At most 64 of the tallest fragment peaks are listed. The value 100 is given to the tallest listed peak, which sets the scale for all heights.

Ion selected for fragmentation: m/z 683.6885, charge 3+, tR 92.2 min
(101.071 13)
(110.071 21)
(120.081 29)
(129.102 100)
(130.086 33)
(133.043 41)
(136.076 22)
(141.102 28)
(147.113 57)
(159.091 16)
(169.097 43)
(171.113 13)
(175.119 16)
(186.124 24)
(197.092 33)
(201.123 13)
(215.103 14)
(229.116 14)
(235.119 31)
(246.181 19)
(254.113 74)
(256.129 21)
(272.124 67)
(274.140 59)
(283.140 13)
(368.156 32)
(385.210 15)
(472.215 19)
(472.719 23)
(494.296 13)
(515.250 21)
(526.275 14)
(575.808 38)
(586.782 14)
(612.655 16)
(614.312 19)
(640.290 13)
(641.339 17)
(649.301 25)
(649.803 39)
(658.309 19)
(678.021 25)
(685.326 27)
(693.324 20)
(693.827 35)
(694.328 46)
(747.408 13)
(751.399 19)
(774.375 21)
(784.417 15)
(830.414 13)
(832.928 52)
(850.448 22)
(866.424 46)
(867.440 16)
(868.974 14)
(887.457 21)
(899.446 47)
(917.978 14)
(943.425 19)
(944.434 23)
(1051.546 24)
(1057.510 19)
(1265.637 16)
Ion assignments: y1+ at 147.11; y2+ at 246.18; y4+ at 494.30; y6+ at 751.40; y7+ at 866.42; y9+ at 1051.55; y9++ at 526.28; y10++ at 575.81; y11+ at 1265.64; y15++ at 832.93; y17++ at 917.98; b2+ at 215.10; b3+ at 272.12; b4+ at 385.21; b8+ at 784.42; b9+ at 899.45; y1-H2O+ at 129.10; y1-NH3+ at 130.09; b2-H2O+ at 197.09; b3-H2O+ at 254.11; immonium Q at 101.07; immonium F at 120.08
Best match: [Formyl]-VSGLGDKVDVGKDQEFTVK (fair, 80%); else VS[Formyl]GLGDKVDVGKDQEFTVK (speculative, 10%)
Protein: Filamin-A (Flna, Q8BTM8)

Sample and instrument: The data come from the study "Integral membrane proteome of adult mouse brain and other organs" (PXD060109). Material from Mus musculus was analysed. The sample: genotype: wild type; material: spleen; extract: integral membrane fraction (carbonate-extracted); time: adult. Proteins were subjected to digestion with trypsin.